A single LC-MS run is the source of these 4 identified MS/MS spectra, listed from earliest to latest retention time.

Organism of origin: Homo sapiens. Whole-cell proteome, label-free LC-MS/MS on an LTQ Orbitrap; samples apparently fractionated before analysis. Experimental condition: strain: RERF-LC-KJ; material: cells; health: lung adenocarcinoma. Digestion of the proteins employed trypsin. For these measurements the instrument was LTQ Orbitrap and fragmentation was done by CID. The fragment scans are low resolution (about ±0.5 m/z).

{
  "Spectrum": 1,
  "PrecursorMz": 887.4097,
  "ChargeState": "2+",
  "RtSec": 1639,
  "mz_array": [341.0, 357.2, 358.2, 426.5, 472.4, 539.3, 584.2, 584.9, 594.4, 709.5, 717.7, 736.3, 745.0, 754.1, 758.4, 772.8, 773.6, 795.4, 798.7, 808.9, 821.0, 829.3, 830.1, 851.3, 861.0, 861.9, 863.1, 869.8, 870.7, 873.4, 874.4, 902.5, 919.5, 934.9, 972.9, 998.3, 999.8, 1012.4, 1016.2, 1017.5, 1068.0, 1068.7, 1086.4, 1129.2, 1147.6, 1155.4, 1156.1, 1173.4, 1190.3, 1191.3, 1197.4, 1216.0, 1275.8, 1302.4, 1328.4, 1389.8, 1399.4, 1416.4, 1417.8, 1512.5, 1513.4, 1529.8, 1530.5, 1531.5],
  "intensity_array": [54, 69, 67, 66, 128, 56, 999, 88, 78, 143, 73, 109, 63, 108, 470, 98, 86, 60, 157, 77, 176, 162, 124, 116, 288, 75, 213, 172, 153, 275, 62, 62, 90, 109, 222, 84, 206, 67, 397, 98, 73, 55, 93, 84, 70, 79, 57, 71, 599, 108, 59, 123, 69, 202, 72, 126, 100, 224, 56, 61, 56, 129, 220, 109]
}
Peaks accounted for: 584.2 = y5; 758.4 = y6; 873.4 = y7; 1086.4 = y9; 1302.4 = y11; 1389.8 = y12; 795.4 = y14 2+; 472.4 = b5; 1016.2 = b10; 1190.3 = b11; 1416.4 = b13; 1530.5 = b14; 1197.4 = y10-H2O; 1173.4 = b11-NH3; 1399.4 = b13-NH3; 1512.5 = b14-H2O; 357.2 = a4; 874.4 = y7 13C; 1191.3 = b11 13C; 1513.4 = b14-H2O 13C; 1531.5 = b14 13C
Match: IAAESSENVDC[+71.0371]PENPK, probability 0.90

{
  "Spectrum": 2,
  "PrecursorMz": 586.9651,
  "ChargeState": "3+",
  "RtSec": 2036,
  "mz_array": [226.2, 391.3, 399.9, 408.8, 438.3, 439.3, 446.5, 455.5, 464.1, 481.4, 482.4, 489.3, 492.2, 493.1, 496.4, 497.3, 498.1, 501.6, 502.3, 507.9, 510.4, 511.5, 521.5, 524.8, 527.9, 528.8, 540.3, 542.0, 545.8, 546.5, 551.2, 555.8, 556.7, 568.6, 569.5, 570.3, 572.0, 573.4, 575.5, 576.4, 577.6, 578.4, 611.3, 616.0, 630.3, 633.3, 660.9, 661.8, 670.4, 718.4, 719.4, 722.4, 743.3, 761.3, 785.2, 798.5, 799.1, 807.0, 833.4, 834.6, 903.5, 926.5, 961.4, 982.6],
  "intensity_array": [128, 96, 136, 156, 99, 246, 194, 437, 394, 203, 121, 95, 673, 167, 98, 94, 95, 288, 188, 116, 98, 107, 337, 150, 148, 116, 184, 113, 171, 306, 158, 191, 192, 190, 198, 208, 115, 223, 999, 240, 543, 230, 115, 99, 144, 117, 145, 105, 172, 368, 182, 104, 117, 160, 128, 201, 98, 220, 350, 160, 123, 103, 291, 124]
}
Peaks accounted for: 502.3 = y4; 718.4 = y6; 833.4 = y7; 961.4 = y8; 481.4 = y8 2+; 545.8 = y9 2+; 660.9 = y11 2+; 226.2 = b2; 439.3 = b4; 496.4 = b5; 670.4 = b6; 399.9 = b7 2+; 926.5 = b8; 464.1 = b8 2+; 521.5 = b9 2+; 807.0 = b14 2+ or y14-H2O 2+; 719.4 = y6 13C; 834.6 = y7 13C
Match: KPNVGC[+71.0371]QQDSEELLK, probability 0.90

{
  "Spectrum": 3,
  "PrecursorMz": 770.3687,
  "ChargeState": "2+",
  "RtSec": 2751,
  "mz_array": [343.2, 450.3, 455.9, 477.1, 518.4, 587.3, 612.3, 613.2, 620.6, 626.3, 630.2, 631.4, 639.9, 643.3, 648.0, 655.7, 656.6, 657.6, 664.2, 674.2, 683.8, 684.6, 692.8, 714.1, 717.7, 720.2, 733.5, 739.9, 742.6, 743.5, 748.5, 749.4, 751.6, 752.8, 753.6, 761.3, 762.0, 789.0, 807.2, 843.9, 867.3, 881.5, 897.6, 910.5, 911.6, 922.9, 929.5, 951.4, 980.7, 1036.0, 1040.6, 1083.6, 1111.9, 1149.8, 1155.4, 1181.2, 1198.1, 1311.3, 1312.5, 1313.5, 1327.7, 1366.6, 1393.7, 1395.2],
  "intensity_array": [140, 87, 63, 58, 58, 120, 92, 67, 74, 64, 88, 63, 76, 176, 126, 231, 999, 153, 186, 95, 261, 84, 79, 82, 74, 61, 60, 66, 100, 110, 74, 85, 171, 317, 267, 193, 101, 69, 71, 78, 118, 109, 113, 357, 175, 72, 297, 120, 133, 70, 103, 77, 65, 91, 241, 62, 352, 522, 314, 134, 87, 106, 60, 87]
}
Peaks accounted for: 643.3 = y5; 742.6 = y6; 910.5 = y8; 455.9 = y8 2+; 343.2 = b3; 630.2 = b6; 897.6 = b9; 1393.7 = b13; 626.3 = y5-NH3; 612.3 = b6-H2O; 1083.6 = b11-H2O; 761.3 = p-H2O 2+; 911.6 = y8 13C
Match: C[+71.0371]PAGTEPAVGFEYK, probability 0.90

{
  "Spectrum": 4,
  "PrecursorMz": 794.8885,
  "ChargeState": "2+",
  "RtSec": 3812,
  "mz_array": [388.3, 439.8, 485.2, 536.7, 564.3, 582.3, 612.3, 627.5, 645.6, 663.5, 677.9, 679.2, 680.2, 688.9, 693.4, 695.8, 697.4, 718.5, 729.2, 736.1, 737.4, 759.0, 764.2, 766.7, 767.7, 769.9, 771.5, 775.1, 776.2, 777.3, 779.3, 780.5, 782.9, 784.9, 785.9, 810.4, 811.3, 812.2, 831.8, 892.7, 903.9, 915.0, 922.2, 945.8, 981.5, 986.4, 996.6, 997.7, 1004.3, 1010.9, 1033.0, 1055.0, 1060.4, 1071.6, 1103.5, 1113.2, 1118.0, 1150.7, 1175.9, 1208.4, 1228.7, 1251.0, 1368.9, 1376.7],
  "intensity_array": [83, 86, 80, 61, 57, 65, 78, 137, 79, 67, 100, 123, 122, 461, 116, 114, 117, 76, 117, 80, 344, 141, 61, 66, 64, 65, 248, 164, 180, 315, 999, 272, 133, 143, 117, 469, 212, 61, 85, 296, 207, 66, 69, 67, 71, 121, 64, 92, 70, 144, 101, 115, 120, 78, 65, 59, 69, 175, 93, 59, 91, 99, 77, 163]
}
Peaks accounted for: 779.3 = y6; 892.7 = y7; 1150.7 = y9; 1376.7 = y11; 688.9 = y11 2+; 737.4 = y12 2+; 697.4 = b6; 810.4 = b7; 1228.7 = b10; 679.2 = b6-H2O; 811.3 = b7 13C
Match: DPPEEEIPFC[+71.0371]TLK, probability 0.90